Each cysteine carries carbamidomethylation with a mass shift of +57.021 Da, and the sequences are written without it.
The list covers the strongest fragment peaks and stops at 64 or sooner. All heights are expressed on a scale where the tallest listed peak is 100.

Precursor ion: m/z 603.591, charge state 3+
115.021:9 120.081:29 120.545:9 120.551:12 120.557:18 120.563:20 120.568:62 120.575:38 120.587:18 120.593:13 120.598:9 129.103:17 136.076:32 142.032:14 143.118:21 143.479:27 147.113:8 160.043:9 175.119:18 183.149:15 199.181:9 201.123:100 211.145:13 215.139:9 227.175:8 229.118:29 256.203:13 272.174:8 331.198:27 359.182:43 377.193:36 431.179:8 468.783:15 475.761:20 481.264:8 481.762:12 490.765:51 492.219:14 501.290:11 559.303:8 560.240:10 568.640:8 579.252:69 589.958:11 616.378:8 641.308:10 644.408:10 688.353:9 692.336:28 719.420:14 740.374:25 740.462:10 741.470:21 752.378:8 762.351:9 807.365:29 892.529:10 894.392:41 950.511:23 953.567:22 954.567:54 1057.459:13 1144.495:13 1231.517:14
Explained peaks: 175.119 -> y_1 | 377.193 -> y_2 | 492.219 -> y_3 | 579.252 -> y_4 | 692.336 -> y_5 | 807.365 -> y_6 | 894.392 -> y_7 | 1057.459 -> y_8 | 1144.495 -> y_9 | 1231.517 -> y_10 | 229.118 -> b_2 | 431.179 -> b_4 | 359.182 -> y_2-H2O | 560.240 -> b_5-H2O | 201.123 -> a_2 | 120.081 -> immonium F | 136.076 -> immonium Y
Likeliest peptide: DIDSFSSYSDISDW[+15.9949]R
Estimated probability: 0.90
Calculated mass: 1807.7537 Da; Matched intensity: 40%; Backbone bonds with an ion: 12 of 14; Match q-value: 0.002; From protein: Condensin complex subunit 1 (dpy-28, Q9U2M1); Residues: 67-81; Taxon: Caenorhabditis elegans; Precursor neutral mass: 1807.751 Da; Order not fixed by the main ion series: D1-I2, D3-S4

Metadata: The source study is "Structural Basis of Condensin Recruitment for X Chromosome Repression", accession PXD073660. The sample was sourced from Caenorhabditis elegans. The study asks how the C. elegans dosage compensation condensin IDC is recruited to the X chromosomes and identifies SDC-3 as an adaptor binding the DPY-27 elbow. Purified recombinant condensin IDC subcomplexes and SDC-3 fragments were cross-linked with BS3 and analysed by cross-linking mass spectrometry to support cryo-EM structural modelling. Recorded for this sample: treatment: BS3 cross-linking; dose: 0.5 mM BS3; extract: in-gel trypsin digest of cross-linked bands. Digest: trypsin. Source instrument: Orbitrap Ascend.